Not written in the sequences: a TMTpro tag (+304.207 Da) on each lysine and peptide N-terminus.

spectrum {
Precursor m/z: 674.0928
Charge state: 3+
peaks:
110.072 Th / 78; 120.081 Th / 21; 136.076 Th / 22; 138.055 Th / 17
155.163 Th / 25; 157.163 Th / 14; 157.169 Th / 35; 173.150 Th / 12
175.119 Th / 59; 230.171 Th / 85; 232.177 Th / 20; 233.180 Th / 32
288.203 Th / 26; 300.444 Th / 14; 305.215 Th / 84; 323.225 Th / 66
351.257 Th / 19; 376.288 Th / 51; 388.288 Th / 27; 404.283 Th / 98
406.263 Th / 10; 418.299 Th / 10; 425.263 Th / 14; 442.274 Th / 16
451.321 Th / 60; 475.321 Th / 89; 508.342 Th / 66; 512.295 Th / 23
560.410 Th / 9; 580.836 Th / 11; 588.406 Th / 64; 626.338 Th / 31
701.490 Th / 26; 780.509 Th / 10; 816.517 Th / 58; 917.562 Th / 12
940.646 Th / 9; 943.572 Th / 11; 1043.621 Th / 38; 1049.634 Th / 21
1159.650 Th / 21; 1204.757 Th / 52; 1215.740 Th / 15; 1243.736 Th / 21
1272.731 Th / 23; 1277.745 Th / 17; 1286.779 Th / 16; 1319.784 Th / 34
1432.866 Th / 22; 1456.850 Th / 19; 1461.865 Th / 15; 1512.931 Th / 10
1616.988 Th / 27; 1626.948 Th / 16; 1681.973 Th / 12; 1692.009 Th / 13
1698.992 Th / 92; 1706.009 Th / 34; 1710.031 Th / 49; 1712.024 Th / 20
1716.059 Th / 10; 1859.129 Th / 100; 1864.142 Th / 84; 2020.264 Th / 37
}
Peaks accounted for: 451.321 y1 +K, 508.342 y2 +G, 940.646 y3 +K, 1204.757 y5 +TY, 1319.784 y6 +D, 1432.866 y7 +I, 1616.988 y9 +AI, 404.283 b1 +V, 475.321 b2 +A, 588.406 b3 +I, 701.490 b4 +I, 816.517 b5 +D, 917.562 b6 +T, 1512.931 b8 +YK, 376.288 a1, 560.410 a3, 2020.264 precursor, 136.076 immonium Y, 305.215 intact tag
Proposed sequence: VAIIDTYKGK (99%)
Elemental formula: C75[13C]21H161N15[15N]6O24
Precursor mass error: +0.8 ppm
Share of listed intensity explained: 39%
Bond coverage: 9 of 9
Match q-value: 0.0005
Protein: Platelet glycoprotein 4 (CD36, P16671)

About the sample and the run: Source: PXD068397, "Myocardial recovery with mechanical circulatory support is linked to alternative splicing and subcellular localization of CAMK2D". The biological material was derived from Homo sapiens. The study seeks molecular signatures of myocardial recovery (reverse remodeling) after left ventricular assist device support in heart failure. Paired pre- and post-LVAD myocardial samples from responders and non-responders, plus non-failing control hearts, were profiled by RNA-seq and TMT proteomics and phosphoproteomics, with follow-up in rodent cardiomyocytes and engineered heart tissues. Peptides were generated by digestion with trypsin. Source instrument: Q Exactive HF-X. Note that fragments of known charge are reported as if singly charged.